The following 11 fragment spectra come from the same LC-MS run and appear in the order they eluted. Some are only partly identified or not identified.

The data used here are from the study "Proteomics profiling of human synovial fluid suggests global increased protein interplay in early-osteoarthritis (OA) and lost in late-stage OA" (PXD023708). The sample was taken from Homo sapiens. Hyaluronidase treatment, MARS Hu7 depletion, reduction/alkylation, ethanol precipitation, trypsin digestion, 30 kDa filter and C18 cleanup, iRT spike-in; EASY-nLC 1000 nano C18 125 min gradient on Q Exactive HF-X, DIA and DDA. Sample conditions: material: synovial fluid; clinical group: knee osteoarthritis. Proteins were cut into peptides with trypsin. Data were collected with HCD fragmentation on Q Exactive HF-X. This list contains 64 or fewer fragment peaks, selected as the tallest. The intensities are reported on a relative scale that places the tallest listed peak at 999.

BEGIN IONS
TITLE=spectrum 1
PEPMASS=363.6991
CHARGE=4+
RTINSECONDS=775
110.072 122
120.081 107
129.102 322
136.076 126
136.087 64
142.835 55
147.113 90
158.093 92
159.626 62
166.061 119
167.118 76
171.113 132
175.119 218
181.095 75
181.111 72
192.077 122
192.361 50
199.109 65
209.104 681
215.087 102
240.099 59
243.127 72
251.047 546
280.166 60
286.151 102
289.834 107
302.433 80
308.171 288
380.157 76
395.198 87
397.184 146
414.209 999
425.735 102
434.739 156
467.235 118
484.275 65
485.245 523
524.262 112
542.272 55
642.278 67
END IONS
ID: AHVSFKPTVAQQ[Ammonia-loss]R
Match confidence: about even, 40%
Alternatives: AHVSFKPTVAQ[Ammonia-loss]QR (less likely, 35%)
Neutral mass: 1450.767 Da
Explained peaks (first sequence):
414.209	y3
209.104	b2
485.245	y4
308.171	b3
175.119	y1
434.739	b8^2
397.184	y3-17
171.113	int(VA)
110.072	immonium H
467.235	y4-18
524.262	b5-18
120.081	immonium F
425.735	b8-18^2
286.151	y2
158.093	y1-17
395.198	b4
181.095	int(PT-18)
181.111	a2
243.127	y4^2
484.275	b9^2
199.109	int(PT)
240.099	int(QQ[Ammonia-loss])
542.272	b5

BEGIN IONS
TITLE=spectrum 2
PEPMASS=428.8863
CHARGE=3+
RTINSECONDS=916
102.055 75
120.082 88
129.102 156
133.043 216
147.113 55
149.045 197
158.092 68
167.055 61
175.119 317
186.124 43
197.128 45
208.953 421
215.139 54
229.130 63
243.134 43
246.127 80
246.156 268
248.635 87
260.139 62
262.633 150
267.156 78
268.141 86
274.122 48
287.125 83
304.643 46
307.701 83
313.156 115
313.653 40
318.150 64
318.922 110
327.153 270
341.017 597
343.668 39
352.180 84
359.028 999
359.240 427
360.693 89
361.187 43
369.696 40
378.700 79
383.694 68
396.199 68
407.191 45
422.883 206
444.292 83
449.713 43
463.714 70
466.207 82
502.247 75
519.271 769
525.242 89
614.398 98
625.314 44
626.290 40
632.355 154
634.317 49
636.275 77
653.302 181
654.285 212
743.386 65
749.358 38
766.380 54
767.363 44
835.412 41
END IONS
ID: QRQEE[Dehydrated]LC[Carbamidomethyl]LAR
Match confidence: more likely than not, 75%
Alternatives: QRQE[Dehydrated]ELC[Carbamidomethyl]LAR (less likely, 15%)
Neutral mass: 1283.637 Da
Explained peaks (first sequence):
519.271	y4
359.240	y3
175.119	y1
327.153	b5^2
246.156	y2
133.043	immonium C(cam)
422.883	precursor-18^3
653.302	b5
632.355	y5
262.633	b4-18^2
525.242	b4-17
268.141	b2-17
246.127	int(LC[Carbamidomethyl]-28)
267.156	b2-18
636.275	b5-17
502.247	y4-17
102.055	immonium E
463.714	b7^2
383.694	b6^2
158.092	y1-17
396.199	b3-17
743.386	y6
318.150	b5-18^2
229.130	y2-17
260.139	y4^2
766.380	b6
274.122	int(LC[Carbamidomethyl])
749.358	b6-17

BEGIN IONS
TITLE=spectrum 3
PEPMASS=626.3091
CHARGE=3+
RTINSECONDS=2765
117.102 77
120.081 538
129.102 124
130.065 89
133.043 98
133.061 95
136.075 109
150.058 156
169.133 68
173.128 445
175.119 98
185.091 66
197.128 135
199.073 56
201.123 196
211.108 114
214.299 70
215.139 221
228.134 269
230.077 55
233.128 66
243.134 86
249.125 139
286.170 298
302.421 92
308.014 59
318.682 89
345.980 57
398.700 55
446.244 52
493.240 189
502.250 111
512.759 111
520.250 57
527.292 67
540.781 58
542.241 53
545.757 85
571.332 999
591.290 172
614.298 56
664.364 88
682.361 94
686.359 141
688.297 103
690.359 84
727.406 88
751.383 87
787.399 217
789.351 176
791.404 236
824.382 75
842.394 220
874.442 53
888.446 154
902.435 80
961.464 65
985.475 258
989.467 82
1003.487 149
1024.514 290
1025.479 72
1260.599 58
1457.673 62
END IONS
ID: ELRPWC[Carbamidomethyl]FTTDPNK[Carbamidomethyl]R
Match confidence: more likely than not, 70%
Neutral mass: 1875.905 Da
Explained peaks:
571.332	y4
120.081	immonium F
286.170	y4^2
215.139	a2
842.394	b6
787.399	y6
888.446	y7
686.359	y5
133.043	immonium C(cam)
175.119	y1
682.361	b5
664.364	b5-18
243.134	b2
545.757	b8^2
989.467	b7
824.382	b6-18
874.442	y13^2

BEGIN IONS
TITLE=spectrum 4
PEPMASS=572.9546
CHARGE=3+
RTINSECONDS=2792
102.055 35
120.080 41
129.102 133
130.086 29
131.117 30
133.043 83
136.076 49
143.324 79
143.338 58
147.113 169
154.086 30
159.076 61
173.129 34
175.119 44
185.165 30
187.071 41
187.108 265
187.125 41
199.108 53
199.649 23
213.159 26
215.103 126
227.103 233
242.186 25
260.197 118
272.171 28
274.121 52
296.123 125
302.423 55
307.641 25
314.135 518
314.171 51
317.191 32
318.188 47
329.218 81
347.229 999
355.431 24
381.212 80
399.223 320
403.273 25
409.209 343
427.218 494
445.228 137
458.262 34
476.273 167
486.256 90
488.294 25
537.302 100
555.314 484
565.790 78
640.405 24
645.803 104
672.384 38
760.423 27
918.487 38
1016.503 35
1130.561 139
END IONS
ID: DVVIC[Carbamidomethyl]PDASLEDAK[Carbamidomethyl]K
Match confidence: about even, 60%
Alternatives: DVVIC[Carbamidomethyl]PDASLE[Carbamidomethyl]DAKK (less likely, 5%)
Neutral mass: 1715.842 Da
Explained peaks (first sequence):
187.108	a2
147.113	y1
1130.561	y10
129.102	y1-18
215.103	b2
645.803	y11^2
133.043	immonium C(cam)
565.790	y10^2
314.171	b3
918.487	y8
102.055	immonium E
130.086	y1-17
760.423	y6

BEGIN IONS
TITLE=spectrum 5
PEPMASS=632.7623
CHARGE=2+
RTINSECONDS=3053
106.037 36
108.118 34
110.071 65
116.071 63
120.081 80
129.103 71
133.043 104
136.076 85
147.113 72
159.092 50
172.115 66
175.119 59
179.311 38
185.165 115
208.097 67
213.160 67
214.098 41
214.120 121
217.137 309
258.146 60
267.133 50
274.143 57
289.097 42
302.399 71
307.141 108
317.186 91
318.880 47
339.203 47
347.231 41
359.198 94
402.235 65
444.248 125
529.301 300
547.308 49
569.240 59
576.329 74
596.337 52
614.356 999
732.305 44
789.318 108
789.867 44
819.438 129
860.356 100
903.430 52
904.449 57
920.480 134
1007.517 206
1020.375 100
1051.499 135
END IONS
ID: MLC[Carbamidomethyl]AGYFDC[Carbamidomethyl]K
Match confidence: highly likely, 95%
Neutral mass: 1263.510 Da
Explained peaks:
217.137	a2
307.141	y2
789.318	y6
133.043	immonium C(cam)
1020.375	y8
860.356	y7
136.076	immonium Y
120.081	immonium F
147.113	y1
129.103	y1-18
569.240	y4
732.305	y5
289.097	int(C[Carbamidomethyl]AG)

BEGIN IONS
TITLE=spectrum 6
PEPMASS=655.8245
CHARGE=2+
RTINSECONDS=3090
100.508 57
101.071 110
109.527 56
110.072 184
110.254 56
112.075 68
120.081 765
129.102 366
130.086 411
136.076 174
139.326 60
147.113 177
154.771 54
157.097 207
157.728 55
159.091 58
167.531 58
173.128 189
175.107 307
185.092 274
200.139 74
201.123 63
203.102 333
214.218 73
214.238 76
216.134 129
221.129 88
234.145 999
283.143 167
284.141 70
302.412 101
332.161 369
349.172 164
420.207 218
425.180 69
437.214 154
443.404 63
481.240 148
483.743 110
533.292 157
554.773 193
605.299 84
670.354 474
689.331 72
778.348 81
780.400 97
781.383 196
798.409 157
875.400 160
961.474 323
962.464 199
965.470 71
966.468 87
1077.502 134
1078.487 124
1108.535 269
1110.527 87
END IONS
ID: TTFYQHLADSK
Match confidence: almost certain, 99%
Neutral mass: 1309.634 Da
Explained peaks:
234.145	y2
120.081	immonium F
670.354	y6
130.086	y1-17
332.161	b3-18
129.102	y1-18
203.102	b2
961.474	y8
175.107	a2
185.092	b2-18
1108.535	y9
420.207	y4
962.464	b8
781.383	y7-17
554.773	y9^2
110.072	immonium H
147.113	y1
136.076	immonium Y
349.172	y3
798.409	y7
533.292	y5
437.214	b7-18^2
481.240	y8^2
1077.502	b9
216.134	y2-18
101.071	immonium Q
780.400	y7-18
605.299	y10^2
778.348	b6

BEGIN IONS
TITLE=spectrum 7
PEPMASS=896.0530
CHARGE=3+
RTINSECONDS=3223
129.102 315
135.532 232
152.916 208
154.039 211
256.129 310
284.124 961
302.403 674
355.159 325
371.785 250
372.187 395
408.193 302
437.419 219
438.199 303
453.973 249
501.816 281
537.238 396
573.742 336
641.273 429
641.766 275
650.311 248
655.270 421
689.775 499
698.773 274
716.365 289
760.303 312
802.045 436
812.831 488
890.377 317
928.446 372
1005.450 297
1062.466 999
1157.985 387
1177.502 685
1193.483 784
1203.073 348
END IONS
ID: DK[Carbamidomethyl]ATFGC[Carbamidomethyl]HDGYSLDGPEEIEC[Carbamidomethyl]TK
Match confidence: more likely than not, 65%
Alternatives: D[Carbamidomethyl]KATFGC[Carbamidomethyl]HDGYSLDGPEEIEC[Carbamidomethyl]TK (less likely, 5%)
Neutral mass: 2685.137 Da
Explained peaks (first sequence):
1062.466	y9
284.124	b2-17
1193.483	y21^2
1177.502	y10
689.775	b12-18^2
812.831	b14^2
655.270	b11^2
537.238	y4
372.187	b3
1157.985	y20^2
573.742	b10^2
355.159	b3-17
890.377	precursor-17^3
129.102	y1-18
408.193	y3
1005.450	y8
698.773	b12^2
650.311	y5

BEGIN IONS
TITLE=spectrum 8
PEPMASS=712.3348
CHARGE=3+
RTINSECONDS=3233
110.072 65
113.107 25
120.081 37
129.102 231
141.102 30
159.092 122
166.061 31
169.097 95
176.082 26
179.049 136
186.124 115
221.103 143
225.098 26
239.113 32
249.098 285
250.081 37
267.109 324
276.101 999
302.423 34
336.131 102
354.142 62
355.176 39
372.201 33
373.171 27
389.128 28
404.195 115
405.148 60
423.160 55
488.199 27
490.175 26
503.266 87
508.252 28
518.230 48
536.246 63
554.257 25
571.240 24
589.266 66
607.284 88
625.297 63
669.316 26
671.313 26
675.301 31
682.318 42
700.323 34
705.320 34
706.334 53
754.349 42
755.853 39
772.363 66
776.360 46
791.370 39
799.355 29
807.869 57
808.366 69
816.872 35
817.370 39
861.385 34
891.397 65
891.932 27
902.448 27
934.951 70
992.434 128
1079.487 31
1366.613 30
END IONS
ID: EHSSLAFWK[Carbamidomethyl]TDASDVKPC[Carbamidomethyl]
Match confidence: more likely than not, 75%
Neutral mass: 2133.983 Da
Explained peaks:
276.101	y2
267.109	b2
249.098	b2-18
179.049	y1
992.434	y9
159.092	immonium W
404.195	y3
336.131	b3-18
607.284	b6-18
503.266	y4
934.951	y16^2
808.366	b14-17^2
772.363	b7
891.397	y8
110.072	immonium H
536.246	b5-18
625.297	b6
354.142	b3
807.869	b14-18^2
423.160	b4-18
706.334	precursor-18^3
776.360	y7
682.318	y11^2
754.349	b7-18
755.853	y12^2
791.370	y13^2
817.370	b14^2 M+1
120.081	immonium F
816.872	b14^2
705.320	y6
372.201	int(WK[Carbamidomethyl])
239.113	a2
389.128	int(DASD)
373.171	int(ASDV)
225.098	int(HS)
671.313	b11-18^2
669.316	y17^3
554.257	b5

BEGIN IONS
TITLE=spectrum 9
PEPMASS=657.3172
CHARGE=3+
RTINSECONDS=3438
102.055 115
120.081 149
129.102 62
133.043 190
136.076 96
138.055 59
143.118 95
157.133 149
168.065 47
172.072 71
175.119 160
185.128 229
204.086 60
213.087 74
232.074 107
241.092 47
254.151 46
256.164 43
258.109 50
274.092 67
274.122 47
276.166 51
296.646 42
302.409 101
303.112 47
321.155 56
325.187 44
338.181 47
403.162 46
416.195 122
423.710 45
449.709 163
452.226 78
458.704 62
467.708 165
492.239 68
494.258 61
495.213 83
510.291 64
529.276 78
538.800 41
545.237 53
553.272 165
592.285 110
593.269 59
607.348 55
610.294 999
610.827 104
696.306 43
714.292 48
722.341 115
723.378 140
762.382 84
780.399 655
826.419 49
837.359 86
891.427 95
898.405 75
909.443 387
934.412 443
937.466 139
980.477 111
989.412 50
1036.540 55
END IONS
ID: IPPADLSDQVPDTESETR
Match confidence: almost certain, 99%
Neutral mass: 1968.930 Da
Explained peaks:
934.412	y8
467.708	y8^2
175.119	y1
937.466	b9
102.055	immonium E
722.341	y6
837.359	y7
492.239	y4
458.704	y8-18^2
494.258	b5
607.348	b6
1036.540	b10
276.166	y2

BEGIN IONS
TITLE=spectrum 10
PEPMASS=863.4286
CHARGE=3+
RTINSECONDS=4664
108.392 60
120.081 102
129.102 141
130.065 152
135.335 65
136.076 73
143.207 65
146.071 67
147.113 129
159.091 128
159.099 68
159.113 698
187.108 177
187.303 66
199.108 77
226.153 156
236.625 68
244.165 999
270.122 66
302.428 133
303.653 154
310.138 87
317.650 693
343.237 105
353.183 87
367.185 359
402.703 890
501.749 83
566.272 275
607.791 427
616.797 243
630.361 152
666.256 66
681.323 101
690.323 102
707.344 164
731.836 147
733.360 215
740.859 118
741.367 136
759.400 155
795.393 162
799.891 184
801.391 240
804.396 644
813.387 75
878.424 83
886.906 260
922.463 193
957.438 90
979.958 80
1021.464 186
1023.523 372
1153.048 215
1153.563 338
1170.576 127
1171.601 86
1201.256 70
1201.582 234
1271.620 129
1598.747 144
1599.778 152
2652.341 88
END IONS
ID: SVPPSASH[Carbamidomethyl]VAPTETFTYEWTVPK
Match confidence: more likely than not, 65%
Neutral mass: 2587.264 Da
Explained peaks:
244.165	y2
159.113	a2
1023.523	y8
1153.563	y9-17
801.391	y21^3
1201.582	y21^2
1153.048	y20^2
922.463	y7
799.891	y13^2
187.108	b2
226.153	y2-18
759.400	y6
630.361	y5
1598.747	y13
129.102	y1-18
1271.620	y10
147.113	y1
159.091	immonium W
1170.576	y9
343.237	y3
120.081	immonium F
353.183	int(PPSA)
979.958	b18^2
136.076	immonium Y

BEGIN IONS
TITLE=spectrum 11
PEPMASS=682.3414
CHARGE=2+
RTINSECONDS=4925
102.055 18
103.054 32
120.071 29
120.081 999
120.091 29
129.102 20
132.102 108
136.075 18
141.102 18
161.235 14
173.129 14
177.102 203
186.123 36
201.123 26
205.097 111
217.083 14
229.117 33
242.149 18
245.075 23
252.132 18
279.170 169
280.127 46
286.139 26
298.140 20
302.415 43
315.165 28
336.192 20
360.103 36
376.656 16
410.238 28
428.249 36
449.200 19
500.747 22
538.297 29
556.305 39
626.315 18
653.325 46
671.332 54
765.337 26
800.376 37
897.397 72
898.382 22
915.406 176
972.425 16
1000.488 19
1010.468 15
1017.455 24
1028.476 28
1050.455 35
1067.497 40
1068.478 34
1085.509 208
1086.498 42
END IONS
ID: EK[Carbamidomethyl]LQDEDLGFL
Match confidence: about even, 55%
Alternatives: [Carbamidomethyl]-EKLQDEDLGFL (less likely, 15%); E[Carbamidomethyl]KLQDEDLGFL (less likely, 5%)
Neutral mass: 1362.668 Da
Explained peaks (first sequence):
120.081	immonium F
1085.509	b9
177.102	int(GF-28)
915.406	b7
279.170	y2
205.097	int(GF)
132.102	y1
897.397	b7-18
671.332	b5
653.325	b5-18
1067.497	b9-18
556.305	b4
800.376	b6
428.249	b3
360.103	int(DED)
1068.478	b9-17
229.117	int(DL)
538.297	b4-18
410.238	b3-18
1028.476	b8
315.165	b2
286.139	int(DLG)
201.123	int(DL-28)
245.075	int(DE)
898.382	b7-17
298.140	b2-17
336.192	y3
449.200	b7-18^2
1000.488	a8
102.055	a1
242.149	int(LQ)
1010.468	b8-18
217.083	int(DE-28)